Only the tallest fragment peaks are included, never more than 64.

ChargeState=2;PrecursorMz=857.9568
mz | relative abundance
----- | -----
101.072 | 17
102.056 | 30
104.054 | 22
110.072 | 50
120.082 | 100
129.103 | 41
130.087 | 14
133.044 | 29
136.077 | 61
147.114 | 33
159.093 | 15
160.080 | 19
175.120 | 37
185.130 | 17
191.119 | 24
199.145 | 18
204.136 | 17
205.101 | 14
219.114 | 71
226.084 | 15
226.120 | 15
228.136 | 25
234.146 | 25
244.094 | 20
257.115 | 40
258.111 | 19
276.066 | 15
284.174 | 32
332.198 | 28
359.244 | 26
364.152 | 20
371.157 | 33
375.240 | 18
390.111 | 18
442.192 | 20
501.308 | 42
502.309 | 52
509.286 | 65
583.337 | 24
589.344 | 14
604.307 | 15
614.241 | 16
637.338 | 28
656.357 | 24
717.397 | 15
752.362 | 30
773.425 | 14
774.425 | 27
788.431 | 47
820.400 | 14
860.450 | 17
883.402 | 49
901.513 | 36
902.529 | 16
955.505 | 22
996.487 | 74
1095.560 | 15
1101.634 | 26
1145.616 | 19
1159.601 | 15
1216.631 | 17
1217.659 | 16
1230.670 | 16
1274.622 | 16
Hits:
1. LNEQESLIALNDSLR | high
Modified residues: none
Molecular formula: C72H123N21O27
Matched intensity: 16%
Protein: Arc1p (ARC1, A0A1D8PSC8)
Position in protein: 45-59
Identified fragments: imm(Q) 101.07, imm(E) 102.06, y1 175.12, b2 228.14, y3 375.24, y5 604.31, y6 717.40, y7 788.43, y8 901.51, y10 1101.63, y11 1230.67
Probable second peptide in the scan: ETC[+57.0215]DNVLMDYDALR (2+, m/z 857.87): y3 359.24, y5 637.34, y6 752.36, y7 883.40, y8 996.49, y9 1095.56

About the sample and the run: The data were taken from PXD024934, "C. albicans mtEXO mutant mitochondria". The sample comes from Candida albicans. The sample: material: isolated mitochondria; extract: FASP trypsin digest. Enzyme used for proteolysis: trypsin. Instrument = LTQ Orbitrap Elite; fragmentation = HCD.